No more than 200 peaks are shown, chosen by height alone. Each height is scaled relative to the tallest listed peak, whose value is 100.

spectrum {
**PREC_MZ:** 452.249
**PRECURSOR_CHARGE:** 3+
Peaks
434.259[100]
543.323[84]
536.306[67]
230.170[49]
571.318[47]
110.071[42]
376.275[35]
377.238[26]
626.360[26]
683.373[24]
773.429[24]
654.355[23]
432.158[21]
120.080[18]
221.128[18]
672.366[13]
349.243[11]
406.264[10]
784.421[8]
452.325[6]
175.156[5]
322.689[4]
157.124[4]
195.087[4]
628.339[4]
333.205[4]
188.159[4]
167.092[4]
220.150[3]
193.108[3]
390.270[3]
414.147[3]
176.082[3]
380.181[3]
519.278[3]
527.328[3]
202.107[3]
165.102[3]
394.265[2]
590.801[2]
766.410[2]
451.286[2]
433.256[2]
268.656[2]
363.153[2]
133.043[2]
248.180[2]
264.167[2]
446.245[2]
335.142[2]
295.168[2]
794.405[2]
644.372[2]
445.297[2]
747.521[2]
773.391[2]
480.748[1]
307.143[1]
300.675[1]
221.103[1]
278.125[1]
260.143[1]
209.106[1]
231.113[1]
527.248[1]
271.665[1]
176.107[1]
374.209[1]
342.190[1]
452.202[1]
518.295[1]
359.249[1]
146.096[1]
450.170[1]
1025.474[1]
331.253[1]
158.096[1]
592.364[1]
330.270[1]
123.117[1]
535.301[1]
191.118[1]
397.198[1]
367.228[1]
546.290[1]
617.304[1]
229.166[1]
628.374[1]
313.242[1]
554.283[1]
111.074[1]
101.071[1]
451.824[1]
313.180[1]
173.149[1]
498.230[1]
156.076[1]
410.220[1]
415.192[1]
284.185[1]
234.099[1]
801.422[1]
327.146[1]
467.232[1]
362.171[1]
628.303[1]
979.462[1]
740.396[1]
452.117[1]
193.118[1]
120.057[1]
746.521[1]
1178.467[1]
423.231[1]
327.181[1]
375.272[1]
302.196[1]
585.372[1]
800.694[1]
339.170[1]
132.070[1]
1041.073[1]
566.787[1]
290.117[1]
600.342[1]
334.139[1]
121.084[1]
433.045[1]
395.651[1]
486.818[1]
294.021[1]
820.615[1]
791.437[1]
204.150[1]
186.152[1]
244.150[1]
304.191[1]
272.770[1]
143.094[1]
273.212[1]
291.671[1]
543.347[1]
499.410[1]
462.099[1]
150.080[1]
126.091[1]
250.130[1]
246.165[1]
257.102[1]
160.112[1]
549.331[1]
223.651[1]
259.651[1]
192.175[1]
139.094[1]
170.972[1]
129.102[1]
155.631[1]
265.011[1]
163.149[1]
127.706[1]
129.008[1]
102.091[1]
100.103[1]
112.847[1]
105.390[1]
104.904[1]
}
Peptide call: [TMT6plex]-FGHTFC[Carbamidomethyl]K[TMT6plex]
Estimated probability: 99%
Modifications: a TMT 6/10/11-plex tag on the N-terminus, carbamidomethylation on C6 and a TMT 6/10/11-plex tag on K7 | Chemical formula: C57[13C]8H97N13[15N]2O14S | Calculated mass: 1353.7269 Da | Protein match: Transcriptional activator protein Pur-alpha (Pura, P42669) | Position in protein: 266-272 | Species: Mus musculus | Measured neutral mass: 1353.725 Da | Order not fixed by the main ion series: none
Annotated peaks: 110.071 imm. H | 111.074 imm. H 13C | 120.080 imm. F | 121.084 imm. F 13C | 133.043 imm. C(cam) | 167.092 internal GH-CO | 195.087 internal GH | 230.170 tag ion | 260.143 y2-NH3++ | 268.656 y2++ | 342.190 y3++ | 349.243 a1 | 359.249 y1-NH3 | 376.275 y1 | 377.238 b1 | 406.264 a2 | 410.220 b5++ | 434.259 b2 | 446.245 p-H2O+++ | 480.748 y6-H2O++ | 518.295 y2-H2O | 519.278 y2-NH3 | 536.306 y2 | 543.323 a3 | 571.318 b3 | 644.372 a4 | 654.355 b4-H2O | 672.366 b4 | 683.373 y3 | 766.410 y4-H2O | 784.421 y4 | 801.422 b5-H2O | 979.462 b6

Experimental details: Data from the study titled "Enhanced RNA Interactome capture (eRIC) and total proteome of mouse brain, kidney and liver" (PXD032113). The sample material stems from Mus musculus. The sample: strain: C57BL/6J; genotype: wild type. Proteolysis was carried out with trypsin. Instrument used: Orbitrap Fusion Lumos.